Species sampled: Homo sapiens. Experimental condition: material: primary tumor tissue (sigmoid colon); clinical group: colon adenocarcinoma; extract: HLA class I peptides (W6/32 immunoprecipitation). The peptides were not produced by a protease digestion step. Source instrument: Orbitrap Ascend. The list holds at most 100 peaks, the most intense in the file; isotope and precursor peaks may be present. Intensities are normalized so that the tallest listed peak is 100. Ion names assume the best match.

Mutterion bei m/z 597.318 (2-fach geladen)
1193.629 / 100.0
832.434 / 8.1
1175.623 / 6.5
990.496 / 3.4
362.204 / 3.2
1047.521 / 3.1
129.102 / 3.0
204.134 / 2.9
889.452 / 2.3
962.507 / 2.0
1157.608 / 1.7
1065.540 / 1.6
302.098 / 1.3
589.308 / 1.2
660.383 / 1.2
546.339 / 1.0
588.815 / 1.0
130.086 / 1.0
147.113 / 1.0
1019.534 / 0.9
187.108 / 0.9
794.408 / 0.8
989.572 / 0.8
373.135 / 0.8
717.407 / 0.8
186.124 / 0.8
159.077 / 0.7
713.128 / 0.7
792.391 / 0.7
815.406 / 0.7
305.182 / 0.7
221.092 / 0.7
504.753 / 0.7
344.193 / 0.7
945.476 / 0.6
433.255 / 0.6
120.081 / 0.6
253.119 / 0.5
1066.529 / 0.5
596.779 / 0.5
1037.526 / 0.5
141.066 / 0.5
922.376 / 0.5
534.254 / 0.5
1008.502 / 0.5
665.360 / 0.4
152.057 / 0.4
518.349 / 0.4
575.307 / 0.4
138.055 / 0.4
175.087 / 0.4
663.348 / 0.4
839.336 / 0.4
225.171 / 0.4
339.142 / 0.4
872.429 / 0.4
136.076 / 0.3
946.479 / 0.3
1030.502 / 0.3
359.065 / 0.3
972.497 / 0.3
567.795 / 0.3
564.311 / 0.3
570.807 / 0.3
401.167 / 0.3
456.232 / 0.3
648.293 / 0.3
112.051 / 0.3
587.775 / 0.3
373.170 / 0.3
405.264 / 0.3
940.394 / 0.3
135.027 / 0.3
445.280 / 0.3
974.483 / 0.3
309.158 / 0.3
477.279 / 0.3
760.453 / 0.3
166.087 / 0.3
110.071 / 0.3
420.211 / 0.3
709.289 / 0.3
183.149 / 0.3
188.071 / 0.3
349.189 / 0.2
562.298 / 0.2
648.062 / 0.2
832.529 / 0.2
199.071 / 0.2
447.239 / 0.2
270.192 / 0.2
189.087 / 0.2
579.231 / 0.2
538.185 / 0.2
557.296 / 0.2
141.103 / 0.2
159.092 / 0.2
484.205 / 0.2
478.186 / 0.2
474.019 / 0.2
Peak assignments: y1 +K at 147.113; y2 +G at 204.134; y3 +T at 305.182; y4 +G at 362.204; y6 +GD at 534.254; y7 +N at 648.293; y10 +LYL at 1037.526; b2 +RL at 270.192; b3 +Y at 433.255; b4 +L at 546.339; b5 +N at 660.383; b6 +G at 717.407; b7 +D at 832.434; b8 +G at 889.452; b9 +T at 990.496; b10 +G at 1047.521; y1-H2O at 129.102; y1-NH3 at 130.086; y2-H2O at 186.124; y2-NH3 at 187.108; y4-H2O at 344.193; b7-NH3 at 815.406; b8-NH3 at 872.429; b9-H2O at 972.497; b10-NH3 at 1030.502; a3 at 405.264; a9 at 962.507; prec at 1193.629; Y immonium at 136.076
Sequence: RLYLNGDGTGK
Probability: 0.99
Chemical formula: C51H84N16O17 | Monoisotopic mass: 1192.6200 Da | Share of listed intensity explained: 79% | Bond coverage: 10 of 10 | Neutral mass: 1192.621 Da